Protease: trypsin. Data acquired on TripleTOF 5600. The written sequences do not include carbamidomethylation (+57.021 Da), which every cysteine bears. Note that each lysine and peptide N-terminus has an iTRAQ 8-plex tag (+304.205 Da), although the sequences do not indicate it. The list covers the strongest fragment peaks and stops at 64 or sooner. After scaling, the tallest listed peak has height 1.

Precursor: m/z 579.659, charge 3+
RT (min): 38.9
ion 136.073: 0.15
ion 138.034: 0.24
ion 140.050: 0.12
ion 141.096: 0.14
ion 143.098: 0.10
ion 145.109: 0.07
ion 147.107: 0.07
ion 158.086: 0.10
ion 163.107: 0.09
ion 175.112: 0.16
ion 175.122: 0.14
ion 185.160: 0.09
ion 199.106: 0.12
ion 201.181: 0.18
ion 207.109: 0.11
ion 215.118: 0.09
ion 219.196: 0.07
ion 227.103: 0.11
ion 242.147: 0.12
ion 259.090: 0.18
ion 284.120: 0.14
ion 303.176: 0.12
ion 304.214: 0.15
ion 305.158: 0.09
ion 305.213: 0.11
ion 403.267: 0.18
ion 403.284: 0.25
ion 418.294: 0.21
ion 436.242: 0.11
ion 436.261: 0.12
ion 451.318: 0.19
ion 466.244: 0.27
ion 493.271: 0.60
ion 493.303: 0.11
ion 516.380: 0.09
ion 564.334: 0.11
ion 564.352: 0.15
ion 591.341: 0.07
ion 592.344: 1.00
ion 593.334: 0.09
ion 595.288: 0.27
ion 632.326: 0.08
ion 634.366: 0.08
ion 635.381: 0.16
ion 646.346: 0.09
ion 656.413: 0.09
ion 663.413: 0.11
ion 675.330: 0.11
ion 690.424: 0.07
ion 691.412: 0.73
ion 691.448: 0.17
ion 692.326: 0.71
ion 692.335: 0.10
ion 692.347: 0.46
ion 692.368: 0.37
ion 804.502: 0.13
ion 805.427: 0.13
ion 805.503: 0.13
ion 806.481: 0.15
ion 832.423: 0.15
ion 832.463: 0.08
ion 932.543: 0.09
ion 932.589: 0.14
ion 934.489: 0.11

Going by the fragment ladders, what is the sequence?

Neutral mass 1735.955 Da (precursor m/z 579.659, 3+).

y ladder, starting at 19.018 for water plus a proton, read from the C-terminus:
y1 175.122: +156.104 = R
y? 466.244: +291.122 = a gap (could be Q + Y, in either order)
y? 595.288: +129.044 = E
y? 692.335: +97.047 = P
y? 805.427: +113.092 = L/I
Remainder from the last y ion to MH+: 931.54 = an unassigned stretch

The b series goes from the N-terminus, and its starting value is a proton (1.007):
b1 436.261: +435.254 = M with the terminal +304.21
b2 493.271: +57.010 = G
b3 592.344: +99.073 = V
b4 691.412: +99.068 = V
b5 804.502: +113.090 = L/I
b6 932.543: +128.041 = Q

That gives MGVVLQLPE[291.122]R; these steps do not settle the rest. Each L may be isoleucine.

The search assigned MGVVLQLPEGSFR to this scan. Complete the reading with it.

291.122: GSF, 291.122 by calculation
Calculated mass 1735.960 Da; observed 1735.955 Da.

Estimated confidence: 99%
What each peak is:
y1	175.12
y2-17	305.16
cleaved tag	305.21
b1	436.26
y4	466.24
b2	493.27
a3	564.35
b3	592.34
y5	595.29
b4	691.41
y6	692.34
b5	804.50
y7	805.43
b5 iso1	805.50
b6	932.54